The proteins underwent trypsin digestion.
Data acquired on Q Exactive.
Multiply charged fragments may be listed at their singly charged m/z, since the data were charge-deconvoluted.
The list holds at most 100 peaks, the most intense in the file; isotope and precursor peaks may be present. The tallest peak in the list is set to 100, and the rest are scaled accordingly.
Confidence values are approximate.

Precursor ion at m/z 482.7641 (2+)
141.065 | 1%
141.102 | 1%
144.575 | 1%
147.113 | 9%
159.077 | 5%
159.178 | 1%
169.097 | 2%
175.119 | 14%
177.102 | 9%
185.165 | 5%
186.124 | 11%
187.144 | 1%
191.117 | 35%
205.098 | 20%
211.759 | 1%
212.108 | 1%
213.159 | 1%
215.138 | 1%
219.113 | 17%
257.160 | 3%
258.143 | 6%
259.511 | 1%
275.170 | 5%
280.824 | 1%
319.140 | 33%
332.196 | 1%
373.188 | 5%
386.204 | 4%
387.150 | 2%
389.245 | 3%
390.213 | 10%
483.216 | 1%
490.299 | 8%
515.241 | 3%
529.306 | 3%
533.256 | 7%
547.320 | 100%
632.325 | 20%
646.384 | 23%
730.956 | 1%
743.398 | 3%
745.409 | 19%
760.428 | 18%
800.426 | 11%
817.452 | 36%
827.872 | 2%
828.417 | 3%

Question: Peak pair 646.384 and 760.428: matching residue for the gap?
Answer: Observed 114.044, residue mass 114.043, matched to asparagine (N).

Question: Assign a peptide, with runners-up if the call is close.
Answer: FGNVGTLTR [confident, 99%]

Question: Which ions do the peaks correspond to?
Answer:
m/z 141.065: int GT-H2O
m/z 159.077: int GT
m/z 175.119: y1
m/z 177.102: a2
m/z 187.144: int TL-CO
m/z 205.098: b2
m/z 215.138: int TL
m/z 258.143: int VGT
m/z 319.140: b3
m/z 490.299: y4
m/z 529.306: y5-H2O
m/z 547.320: y5
m/z 646.384: y6
m/z 743.398: y7-NH3
m/z 760.428: y7
m/z 800.426: y8-NH3
m/z 817.452: y8

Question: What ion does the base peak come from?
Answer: The annotation at m/z 547.320 is y5, which stands for the last 5 residues (GTLTR), charge 1+.